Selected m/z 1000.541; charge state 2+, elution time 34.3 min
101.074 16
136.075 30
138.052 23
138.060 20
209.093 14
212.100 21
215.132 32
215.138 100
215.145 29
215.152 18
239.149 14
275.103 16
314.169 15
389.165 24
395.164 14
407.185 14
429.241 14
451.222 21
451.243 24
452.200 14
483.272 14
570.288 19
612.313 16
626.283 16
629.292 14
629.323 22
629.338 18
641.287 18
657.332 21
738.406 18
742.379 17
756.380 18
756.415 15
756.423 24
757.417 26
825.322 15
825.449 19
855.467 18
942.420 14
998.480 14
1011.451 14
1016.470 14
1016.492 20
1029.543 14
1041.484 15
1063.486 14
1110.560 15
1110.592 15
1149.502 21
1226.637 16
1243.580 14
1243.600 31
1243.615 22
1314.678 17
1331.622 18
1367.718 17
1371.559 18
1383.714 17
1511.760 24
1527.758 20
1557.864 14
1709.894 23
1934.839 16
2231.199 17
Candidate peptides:
1) FPQNGLVVSSVDVQSVEPV - high
Calculated mass: 1999.0262 Da
Matched intensity: 27%
Backbone bonds with an ion: 6 of 18
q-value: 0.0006
Source protein: Major vault protein (MVP, Q14764)
Taxon: Homo sapiens
Precursor neutral mass: 1999.067 Da
Ions assigned: 215.138 [y2] | 757.417 [y7] | 657.332 [b6] | 756.415 [b7] | 855.467 [b8] | 1029.543 [b10] | 1243.615 [b12] | 1041.484 [y10-17] | 738.406 [b7-18] | 1110.592 [b11-18] | 1226.637 [b12-17] | 629.338 [a6] | 314.169 [internal VDV] | 389.165 [internal SSVD]

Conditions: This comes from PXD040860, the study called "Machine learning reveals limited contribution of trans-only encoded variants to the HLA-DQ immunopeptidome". The sample was sourced from Homo sapiens. Experimental condition: run type: fraction series; strain: IHW09060; material: HLA-homozygous B lymphoblastoid cells; medium: RPMI with 15% fetal bovine serum and sodium pyruvate; extract: HLA-DQ-bound peptides (SPVL3 antibody affinity eluate); fraction: RP-HPLC fraction 24. A protease was not used on the sample before the peptides were measured. The experiment used TripleTOF 5600 as its mass spectrometer.